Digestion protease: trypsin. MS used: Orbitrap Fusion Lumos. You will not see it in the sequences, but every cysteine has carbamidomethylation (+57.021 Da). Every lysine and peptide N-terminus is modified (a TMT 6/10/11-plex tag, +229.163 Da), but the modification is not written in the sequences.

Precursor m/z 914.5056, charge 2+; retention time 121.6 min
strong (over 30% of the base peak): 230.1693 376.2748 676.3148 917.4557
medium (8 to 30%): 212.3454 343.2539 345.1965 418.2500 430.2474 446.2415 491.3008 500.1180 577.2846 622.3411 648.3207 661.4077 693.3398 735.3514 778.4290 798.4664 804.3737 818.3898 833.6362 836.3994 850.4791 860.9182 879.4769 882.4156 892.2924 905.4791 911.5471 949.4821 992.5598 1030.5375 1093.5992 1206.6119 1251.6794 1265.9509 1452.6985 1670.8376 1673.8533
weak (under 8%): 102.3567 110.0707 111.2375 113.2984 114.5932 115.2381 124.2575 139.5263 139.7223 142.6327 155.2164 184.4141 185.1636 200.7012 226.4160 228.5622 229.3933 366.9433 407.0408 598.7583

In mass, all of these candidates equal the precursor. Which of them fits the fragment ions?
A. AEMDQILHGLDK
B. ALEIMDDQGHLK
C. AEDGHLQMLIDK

Chosen: A (AEMDQILHGLDK). The number of matched b and y ions is 10 for A, 1 for B and 3 for C.

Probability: 0.99
What each peak is: Imm-H (110.07), tag ion (230.17), y1 (376.27), b2 (430.25), y2 (491.30), a4 (648.32), y4 (661.41), b4 (676.31), y5 (798.47), b5 (804.37), y6 (911.55), b6 (917.46), b7 (1030.54), b9-H2O (1206.61)